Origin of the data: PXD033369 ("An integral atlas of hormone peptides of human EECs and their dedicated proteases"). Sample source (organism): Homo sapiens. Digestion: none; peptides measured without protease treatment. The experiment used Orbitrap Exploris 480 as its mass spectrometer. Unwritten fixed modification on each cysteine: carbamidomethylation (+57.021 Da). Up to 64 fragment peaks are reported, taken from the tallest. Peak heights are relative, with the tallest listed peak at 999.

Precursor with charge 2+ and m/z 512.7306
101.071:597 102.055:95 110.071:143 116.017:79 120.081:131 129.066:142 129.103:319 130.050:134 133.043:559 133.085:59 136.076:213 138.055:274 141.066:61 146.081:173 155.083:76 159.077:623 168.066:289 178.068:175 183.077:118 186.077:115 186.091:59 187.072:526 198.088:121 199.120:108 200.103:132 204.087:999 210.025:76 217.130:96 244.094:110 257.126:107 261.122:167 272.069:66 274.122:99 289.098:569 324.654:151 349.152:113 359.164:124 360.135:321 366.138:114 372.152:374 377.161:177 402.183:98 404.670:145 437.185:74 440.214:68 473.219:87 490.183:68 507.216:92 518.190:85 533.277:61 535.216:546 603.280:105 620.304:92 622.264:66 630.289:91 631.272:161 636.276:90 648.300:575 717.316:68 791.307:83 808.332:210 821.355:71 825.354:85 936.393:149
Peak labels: imm(Q) (101.071) | imm(C(cam)) (133.043) | imm(Y) (136.076) | a2 (159.077) | b2 (187.072) | y2-H2O (199.120) | y2-NH3 (200.103) | y2 (217.130) | b3 (244.094) | AGQ internal (257.126) | GQY internal (349.152) | y3-NH3 (360.135) | b4 (372.152) | y3 (377.161) | LCQ internal (402.183) | YLC internal (437.185) | y4-NH3 (473.219) | b5-NH3 (518.190) | b5 (535.216) | a6 (620.304) | b6-H2O (630.289) | b6-NH3 (631.272) | b6 (648.300) | b7-NH3 (791.307) | b7 (808.332) | b8 (936.393)
Match: DAGQYLCQA-(-0.98)
Estimated probability: 99%
Other candidates: none found
PTMs: amidation on the C-terminus
Formula: C42H65N13O15S
Calculated mass: 1023.4444 Da
Mass error: +2.2 ppm
Protein's organism: Homo sapiens
Measured neutral mass: 1023.447 Da